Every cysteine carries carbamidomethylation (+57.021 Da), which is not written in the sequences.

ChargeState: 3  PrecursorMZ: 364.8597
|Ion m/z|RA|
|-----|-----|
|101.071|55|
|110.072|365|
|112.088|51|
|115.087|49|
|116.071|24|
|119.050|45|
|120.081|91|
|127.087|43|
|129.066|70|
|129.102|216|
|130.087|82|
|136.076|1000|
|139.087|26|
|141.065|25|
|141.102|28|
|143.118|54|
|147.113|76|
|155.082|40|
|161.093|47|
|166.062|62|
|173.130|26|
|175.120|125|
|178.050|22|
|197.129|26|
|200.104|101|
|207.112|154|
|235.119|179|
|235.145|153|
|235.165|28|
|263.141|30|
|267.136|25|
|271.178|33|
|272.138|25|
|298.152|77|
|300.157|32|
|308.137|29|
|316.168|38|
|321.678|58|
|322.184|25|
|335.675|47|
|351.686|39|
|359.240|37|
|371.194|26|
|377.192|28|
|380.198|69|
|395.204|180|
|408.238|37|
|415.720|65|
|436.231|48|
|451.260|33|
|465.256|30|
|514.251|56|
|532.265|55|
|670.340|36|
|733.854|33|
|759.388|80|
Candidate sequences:
#1 VYAGAVHPHAA, 0.99
Molecular formula: C50H73N15O13
Intensity explained: 58%
Bonds covered: 8 of 10
Peptide ends: one end was not made by the enzyme
Peak labels:
y2: 161.093
y3: 298.152
y4: 395.204
y5: 532.265
y6²⁺: 316.168
y7²⁺: 351.686
y8: 759.388
y8²⁺: 380.198
y9²⁺: 415.720
b2: 263.141
y4-H2O: 377.192
a2: 235.145
internal-AG-CO: 101.071
internal-AG: 129.066
internal-AGA: 200.104
internal-HP: 235.119
immonium H: 110.072
immonium Y: 136.076

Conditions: Digestion of the proteins employed trypsin. MS/MS on Q Exactive, fragmentation by HCD.